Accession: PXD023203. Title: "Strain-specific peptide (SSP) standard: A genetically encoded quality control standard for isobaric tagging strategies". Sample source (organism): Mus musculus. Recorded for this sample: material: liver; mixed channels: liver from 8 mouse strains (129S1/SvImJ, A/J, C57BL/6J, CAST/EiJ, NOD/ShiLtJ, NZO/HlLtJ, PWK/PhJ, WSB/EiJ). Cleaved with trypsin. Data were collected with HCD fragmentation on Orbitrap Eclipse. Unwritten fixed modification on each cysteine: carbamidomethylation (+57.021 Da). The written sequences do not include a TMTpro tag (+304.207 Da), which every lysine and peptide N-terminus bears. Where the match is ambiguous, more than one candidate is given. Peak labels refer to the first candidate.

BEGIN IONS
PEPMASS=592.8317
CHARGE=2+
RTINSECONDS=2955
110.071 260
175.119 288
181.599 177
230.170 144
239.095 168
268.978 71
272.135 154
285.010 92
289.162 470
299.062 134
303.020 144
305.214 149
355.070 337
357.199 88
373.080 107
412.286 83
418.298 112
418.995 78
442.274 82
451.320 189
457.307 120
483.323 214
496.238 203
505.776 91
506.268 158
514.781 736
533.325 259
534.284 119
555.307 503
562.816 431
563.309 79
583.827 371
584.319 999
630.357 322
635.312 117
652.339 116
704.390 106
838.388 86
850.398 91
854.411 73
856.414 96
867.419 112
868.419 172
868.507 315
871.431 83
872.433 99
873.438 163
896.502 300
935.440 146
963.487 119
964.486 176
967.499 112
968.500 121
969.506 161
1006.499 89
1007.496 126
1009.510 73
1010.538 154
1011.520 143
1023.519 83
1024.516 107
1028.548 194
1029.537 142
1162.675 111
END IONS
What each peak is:
175.119 → y1 +R
289.162 → y2 +N
630.357 → y5 +IVE
418.298 → b1 +I
555.307 → b2 +D(na)
896.502 → b5 +IVE
1010.538 → b6 +N
272.135 → y2-17
868.507 → a5
583.827 → prec-18^2
584.319 → prec-17^2
305.214 → tag ion
Peptide: IDIVENR + a sodium ion in place of a proton (+21.982 Da) (site open)
Match confidence: high
Protein: Argininosuccinate synthase (Ass1, P16460)